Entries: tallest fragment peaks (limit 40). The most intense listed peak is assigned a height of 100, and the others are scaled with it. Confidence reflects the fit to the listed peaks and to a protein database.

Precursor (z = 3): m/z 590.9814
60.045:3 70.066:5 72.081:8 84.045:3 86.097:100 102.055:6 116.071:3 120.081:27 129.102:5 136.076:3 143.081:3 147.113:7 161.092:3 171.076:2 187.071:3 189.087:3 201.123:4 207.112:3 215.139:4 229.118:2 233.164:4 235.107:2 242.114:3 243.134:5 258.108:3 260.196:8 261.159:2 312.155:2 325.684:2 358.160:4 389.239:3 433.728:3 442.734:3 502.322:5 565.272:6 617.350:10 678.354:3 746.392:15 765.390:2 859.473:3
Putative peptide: LDQHALSFLEDIELK 99%
PTMs: none
Calculated mass: 1769.9200 Da
Mass error: +1.4 ppm
Explained intensity: 83%
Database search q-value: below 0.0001
Protein: Template-activating factor I (CNAG_01598, J9VTM3)
Taxon: Cryptococcus neoformans
Assigned peaks:
86.097: immonium L/I
120.081: immonium F
746.392: y_6
617.350: y_5
260.196: y_2
147.113: y_1
565.272: b_5
102.055: immonium E
502.322: y_4
243.134: internal-LE
129.102: y_1-H2O
358.160: internal-LED
215.139: internal-LE-CO
233.164: internal-FL-CO
201.123: a_2
60.045: immonium S
678.354: b_6
207.112: internal-SF-CO
859.473: y_7
389.239: y_3
84.045: immonium E-H2O
261.159: internal-FL
765.390: b_7
235.107: internal-SF
229.118: b_2

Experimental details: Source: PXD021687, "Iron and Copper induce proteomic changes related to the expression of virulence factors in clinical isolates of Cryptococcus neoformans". Organism: Cryptococcus neoformans VNI. The sample: strain: clinical isolate 2807 (VNI); material: cytoplasmic protein extract of yeast cells; medium: minimal medium. The digesting enzyme was trypsin. Instrument for these spectra: Q Exactive HF.